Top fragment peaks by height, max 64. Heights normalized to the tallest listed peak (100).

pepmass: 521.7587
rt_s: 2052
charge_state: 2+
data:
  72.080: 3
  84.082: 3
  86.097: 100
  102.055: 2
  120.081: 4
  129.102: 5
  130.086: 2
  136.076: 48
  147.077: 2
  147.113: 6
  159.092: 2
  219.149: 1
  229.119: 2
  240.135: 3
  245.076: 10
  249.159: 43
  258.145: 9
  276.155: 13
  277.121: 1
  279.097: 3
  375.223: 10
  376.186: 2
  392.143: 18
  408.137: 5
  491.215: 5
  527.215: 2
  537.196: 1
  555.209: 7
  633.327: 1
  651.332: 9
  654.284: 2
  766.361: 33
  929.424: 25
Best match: IYDEFVEK [near certain]
Mass error: +0.9 ppm
Explained intensity: 97%
Backbone bonds with an ion: 6 of 7
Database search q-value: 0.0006
Neutral mass: 1041.503 Da
Residues whose order the peaks leave open: E4-F5
Peak labels: 72.080 = immonium V, 84.082 = immonium K-NH3, 86.097 = immonium L/I, 102.055 = immonium E, 120.081 = immonium F, 129.102 = y1-H2O, 130.086 = y1-NH3, 136.076 = immonium Y, 147.113 = y1, 229.119 = internal VE, 245.076 = internal DE, 249.159 = a2, 258.145 = y2-H2O, 276.155 = y2, 277.121 = internal EF, 279.097 = internal YD, 375.223 = y3, 376.186 = internal EFV, 392.143 = internal DEF, 408.137 = internal YDE, 491.215 = internal DEFV, 555.209 = internal YDEF, 633.327 = y5-H2O, 651.332 = y5, 766.361 = y6, 929.424 = y7

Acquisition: Sample source (organism): Sordaria macrospora. Experimental condition: strain: R19027 (wild type); genotype: wild type; genome: PRJNA391581; material: mycelium; time: 7 days; medium: BMM liquid medium; method: trypsin digestion, pH 8. Proteins were digested with trypsin.